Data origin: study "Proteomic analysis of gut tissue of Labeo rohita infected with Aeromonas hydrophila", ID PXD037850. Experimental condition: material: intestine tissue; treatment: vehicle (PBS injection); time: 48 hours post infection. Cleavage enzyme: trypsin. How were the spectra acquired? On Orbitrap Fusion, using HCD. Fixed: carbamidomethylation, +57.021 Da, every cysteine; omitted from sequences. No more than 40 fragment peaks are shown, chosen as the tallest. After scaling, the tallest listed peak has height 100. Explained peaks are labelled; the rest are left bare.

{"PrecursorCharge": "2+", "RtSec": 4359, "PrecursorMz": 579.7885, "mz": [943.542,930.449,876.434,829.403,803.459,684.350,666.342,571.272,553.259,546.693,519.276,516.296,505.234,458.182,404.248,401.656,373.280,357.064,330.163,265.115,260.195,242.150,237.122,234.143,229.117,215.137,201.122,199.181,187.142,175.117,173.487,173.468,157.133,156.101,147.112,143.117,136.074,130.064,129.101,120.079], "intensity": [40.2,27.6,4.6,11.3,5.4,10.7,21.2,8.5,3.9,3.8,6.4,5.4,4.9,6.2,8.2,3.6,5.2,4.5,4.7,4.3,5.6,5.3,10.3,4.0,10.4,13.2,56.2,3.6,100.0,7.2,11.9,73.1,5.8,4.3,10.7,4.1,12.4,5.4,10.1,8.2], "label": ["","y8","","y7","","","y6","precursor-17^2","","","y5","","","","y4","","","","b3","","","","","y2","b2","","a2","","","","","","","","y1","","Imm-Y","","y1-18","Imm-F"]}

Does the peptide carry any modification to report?
No reportable modification.

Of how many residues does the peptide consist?
Residues: 10.

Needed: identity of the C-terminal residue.
Residue: lysine (K).

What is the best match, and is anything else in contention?
DITYFDGLSK 99%

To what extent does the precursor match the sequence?
Calculated m/z: 579.7875; error: +1.7 ppm.

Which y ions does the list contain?
y1, y2, y4, y5, y6, y7 and y8.

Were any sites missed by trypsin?
None were missed.

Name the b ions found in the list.
b2 and b3.